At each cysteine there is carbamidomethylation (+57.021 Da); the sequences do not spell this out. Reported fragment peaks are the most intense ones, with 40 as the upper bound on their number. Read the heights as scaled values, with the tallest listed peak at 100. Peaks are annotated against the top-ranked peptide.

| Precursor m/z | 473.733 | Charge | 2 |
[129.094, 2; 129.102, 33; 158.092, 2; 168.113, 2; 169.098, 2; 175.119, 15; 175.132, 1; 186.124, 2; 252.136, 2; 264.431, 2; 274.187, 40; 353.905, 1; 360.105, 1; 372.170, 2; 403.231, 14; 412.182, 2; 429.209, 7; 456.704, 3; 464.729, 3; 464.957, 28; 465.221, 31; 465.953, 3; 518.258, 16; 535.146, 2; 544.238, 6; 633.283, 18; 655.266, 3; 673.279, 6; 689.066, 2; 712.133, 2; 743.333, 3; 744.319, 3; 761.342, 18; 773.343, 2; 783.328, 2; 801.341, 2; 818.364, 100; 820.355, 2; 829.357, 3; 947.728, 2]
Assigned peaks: 158.09 [y1-NH3], 168.11 [b2-H2O], 169.10 [b2-NH3], 175.12 [y1], 186.12 [b2], 274.19 [y2], 360.11 [internal DDE], 372.17 [y6-H2O++], 403.23 [y3], 412.18 [b4-NH3], 429.21 [b4], 464.73 [parent-H2O++], 465.22 [parent-NH3++], 518.26 [y4], 544.24 [b5], 633.28 [y5], 655.27 [b6-H2O], 673.28 [b6], 743.33 [y6-H2O], 744.32 [y6-NH3], 761.34 [y6], 801.34 [y7-NH3], 818.36 [y7]
Top hit: KGQDDEVR, probability 99%
Mods: none
Theoretical neutral mass: 945.4516 Da
Share of listed intensity explained: 77%
Bonds covered: 7 of 7
Protein match: GA-binding protein subunit beta-2 (GABPB2, Q8TAK5)
Residues: 16-23
Protein's organism: Homo sapiens
Neutral mass: 945.451 Da
Order not fixed by the main ion series: none

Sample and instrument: Sample organism: Homo sapiens. The proteins were cleaved with trypsin. Ion dissociation was performed by HCD.